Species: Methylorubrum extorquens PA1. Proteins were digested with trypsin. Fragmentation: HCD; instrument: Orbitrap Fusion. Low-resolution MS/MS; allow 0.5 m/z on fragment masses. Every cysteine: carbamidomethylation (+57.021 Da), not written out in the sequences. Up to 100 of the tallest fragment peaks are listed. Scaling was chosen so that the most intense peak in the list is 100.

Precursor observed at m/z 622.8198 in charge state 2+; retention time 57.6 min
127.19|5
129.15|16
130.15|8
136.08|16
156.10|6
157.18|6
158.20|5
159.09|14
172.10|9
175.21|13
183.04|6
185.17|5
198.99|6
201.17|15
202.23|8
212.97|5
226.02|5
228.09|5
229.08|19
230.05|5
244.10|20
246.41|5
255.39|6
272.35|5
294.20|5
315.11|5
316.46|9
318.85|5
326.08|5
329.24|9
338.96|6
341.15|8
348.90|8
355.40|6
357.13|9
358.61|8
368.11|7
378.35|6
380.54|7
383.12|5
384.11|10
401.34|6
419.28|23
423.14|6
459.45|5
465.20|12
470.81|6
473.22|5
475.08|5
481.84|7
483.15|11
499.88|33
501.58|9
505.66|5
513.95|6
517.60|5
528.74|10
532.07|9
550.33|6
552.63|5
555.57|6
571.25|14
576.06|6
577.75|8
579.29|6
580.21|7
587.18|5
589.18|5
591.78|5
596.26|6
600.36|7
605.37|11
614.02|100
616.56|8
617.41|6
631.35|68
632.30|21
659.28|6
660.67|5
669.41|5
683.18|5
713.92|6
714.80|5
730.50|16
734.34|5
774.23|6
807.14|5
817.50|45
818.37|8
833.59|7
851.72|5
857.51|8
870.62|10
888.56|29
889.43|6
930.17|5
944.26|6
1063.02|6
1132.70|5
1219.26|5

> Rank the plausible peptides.
IDQASVPDLMR
Certainty: 99%

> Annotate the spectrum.
157.18 [y1-H2O+]; 175.21 [y1+]; 201.17 [a2+]; 229.08 [b2+]; 316.46 [y5++]; 329.24 [a3+]; 357.13 [b3+]; 401.34 [y3-H2O+]; 419.28 [y3+]; 499.88 [y9-H2O++]; 596.26 [b6-H2O+]; 614.02 [parent-H2O++]; 631.35 [y5+]; 632.30 [y5+ isotope]; 730.50 [y6+]; 817.50 [y7+]; 818.37 [y7+ isotope]; 888.56 [y8+]; 889.43 [y8+ isotope]

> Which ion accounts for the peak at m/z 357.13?
m/z 357.13 is b3+: the first 3 residues (IDQ), charge 1+.